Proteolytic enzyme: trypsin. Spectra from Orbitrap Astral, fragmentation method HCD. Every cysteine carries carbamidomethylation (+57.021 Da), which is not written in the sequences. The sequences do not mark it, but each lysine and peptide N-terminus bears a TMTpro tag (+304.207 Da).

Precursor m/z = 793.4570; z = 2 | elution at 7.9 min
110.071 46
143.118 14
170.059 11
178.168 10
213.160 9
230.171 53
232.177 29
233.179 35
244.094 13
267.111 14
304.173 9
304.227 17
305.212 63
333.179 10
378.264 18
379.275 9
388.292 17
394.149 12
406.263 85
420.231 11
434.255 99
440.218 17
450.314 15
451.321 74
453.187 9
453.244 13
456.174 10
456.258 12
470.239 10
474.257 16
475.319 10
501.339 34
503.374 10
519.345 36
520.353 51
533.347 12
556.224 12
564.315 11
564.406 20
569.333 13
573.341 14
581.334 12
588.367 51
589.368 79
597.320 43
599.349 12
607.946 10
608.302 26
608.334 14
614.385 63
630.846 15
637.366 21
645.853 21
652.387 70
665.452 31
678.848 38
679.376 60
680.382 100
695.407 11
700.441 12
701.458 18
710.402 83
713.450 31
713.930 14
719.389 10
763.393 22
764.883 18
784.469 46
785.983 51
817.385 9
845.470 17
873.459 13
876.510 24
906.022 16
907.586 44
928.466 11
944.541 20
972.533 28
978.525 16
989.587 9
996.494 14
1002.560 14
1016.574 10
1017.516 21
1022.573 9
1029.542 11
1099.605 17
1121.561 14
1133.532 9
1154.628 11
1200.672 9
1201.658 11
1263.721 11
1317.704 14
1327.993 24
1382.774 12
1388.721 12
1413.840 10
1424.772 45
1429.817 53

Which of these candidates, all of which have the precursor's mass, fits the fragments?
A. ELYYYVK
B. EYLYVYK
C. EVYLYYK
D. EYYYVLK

Which one? B, EYLYVYK. Matched fragment ions of the b and y series: 6 for A, 10 for B, 4 for C and 5 for D.

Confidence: very high, 99%
Fragment annotation: y1 (451.321) | y2 (614.385) | y3 (713.450) | y4 (876.510) | y5 (989.587) | b1 (434.255) | b2 (597.320) | b3 (710.402) | b4 (873.459) | b5 (972.533) | a1 (406.263) | a2 (569.333) | a4 (845.470) | a5 (944.541) | int. YLY (440.218) | whole tag (305.212)